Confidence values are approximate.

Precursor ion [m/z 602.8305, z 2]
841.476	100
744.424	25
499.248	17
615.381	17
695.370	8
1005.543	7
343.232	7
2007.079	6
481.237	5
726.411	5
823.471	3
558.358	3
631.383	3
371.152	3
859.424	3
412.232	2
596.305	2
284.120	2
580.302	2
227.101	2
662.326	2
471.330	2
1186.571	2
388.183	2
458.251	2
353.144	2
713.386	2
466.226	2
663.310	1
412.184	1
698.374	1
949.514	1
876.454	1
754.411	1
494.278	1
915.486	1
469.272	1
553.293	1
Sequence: SLYPEGSKPVK
Match confidence: 99%
Not ruled out: none found
Modified residues: none; Molecular formula: C55H89N13O17; Calculated mass: 1203.6499 Da; Precursor mass error: -2.9 ppm; Cleavages seen: 6 of 10; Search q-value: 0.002; Protein match: Transgelin (Tagln, P37804); Residues: 68-78; Termini: one end was not made by the enzyme
What each peak is: int PE (227.101), y3 (343.232), y8-H2O^2+ (412.232), y4 (471.330), int PEGSK (499.248), y5 (558.358), int PEGSKP (596.305), y6 (615.381), y7-H2O (726.411), y7 (744.424), y8-H2O (823.471), y8 (841.476)

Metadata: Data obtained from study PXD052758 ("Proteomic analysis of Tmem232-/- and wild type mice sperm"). Species: Mus musculus. Protease used: trypsin. Instrument of acquisition: timsTOF Pro. Charge deconvolution was applied to those fragments whose charge was readable.